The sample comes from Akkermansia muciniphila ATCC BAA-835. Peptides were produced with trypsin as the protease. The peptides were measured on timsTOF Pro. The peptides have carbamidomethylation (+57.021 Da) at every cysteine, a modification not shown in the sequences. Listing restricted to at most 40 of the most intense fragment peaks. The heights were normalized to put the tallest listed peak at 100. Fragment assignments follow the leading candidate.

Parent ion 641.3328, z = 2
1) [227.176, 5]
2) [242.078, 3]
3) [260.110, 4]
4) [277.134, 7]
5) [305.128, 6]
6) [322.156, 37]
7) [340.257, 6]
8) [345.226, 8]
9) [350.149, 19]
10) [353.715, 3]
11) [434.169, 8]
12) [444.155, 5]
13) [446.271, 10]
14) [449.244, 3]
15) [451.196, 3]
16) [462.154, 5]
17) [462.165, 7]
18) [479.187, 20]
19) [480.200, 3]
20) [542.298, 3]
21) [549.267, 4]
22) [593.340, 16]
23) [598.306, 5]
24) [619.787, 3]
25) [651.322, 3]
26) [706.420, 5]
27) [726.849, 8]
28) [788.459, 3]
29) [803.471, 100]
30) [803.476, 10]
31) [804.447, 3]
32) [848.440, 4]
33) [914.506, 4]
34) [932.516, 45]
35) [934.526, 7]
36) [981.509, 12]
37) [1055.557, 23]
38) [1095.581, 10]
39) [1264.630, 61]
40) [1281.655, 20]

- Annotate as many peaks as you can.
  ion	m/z
y8	932.516
a2	322.156
p	1281.655
b3	479.187
b2	350.149
y5	593.340
y9	1095.581
y4	446.271
y7	803.476
y3	345.226
y6	706.420
y8-18	914.506
a3	451.196
y6^2	353.715

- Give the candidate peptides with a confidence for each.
  WYEPLFTGIR 99%

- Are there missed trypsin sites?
  Missed sites: 0.

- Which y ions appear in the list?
  y3, y4, y5, y6, y7, y8 and y9.

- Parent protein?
  Transcriptional regulator, TetR family (Amuc_1058, B2UQZ9), residues 61 to 70.